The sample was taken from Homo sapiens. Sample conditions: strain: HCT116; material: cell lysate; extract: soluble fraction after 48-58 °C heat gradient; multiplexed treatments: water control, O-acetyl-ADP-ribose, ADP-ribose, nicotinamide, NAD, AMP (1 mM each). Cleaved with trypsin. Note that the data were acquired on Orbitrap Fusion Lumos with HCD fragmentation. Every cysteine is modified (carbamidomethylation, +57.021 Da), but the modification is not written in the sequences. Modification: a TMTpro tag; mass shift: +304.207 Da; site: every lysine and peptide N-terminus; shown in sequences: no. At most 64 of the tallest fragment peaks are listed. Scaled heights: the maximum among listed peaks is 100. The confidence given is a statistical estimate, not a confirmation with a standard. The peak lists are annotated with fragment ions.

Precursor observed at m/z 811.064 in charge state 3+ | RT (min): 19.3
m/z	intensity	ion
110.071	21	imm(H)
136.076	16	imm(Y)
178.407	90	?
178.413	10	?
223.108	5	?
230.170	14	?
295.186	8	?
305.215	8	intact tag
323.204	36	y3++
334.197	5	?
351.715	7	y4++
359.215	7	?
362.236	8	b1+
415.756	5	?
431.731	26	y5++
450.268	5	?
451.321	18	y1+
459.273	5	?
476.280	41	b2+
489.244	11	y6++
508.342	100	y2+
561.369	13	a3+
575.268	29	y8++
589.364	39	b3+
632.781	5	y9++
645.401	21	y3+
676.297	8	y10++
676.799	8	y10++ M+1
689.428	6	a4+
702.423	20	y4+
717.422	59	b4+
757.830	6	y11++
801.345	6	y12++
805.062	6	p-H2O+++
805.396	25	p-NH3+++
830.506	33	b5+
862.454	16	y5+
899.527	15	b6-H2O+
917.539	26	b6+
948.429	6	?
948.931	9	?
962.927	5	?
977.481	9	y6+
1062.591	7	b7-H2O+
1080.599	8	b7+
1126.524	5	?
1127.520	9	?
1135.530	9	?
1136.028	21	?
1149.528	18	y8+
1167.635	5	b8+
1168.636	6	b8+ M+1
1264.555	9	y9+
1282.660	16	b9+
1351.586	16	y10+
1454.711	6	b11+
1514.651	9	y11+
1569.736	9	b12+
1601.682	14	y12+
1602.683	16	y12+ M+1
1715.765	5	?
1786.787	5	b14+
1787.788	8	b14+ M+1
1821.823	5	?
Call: GNIQLSYSDGDDCGHGK (99%)
Elemental formula: C89[13C]14H161N25[15N]4O36S; Calculated monoisotopic mass: 2430.1731 Da; Bonds covered: 15 of 16; Neutral mass: 2430.170 Da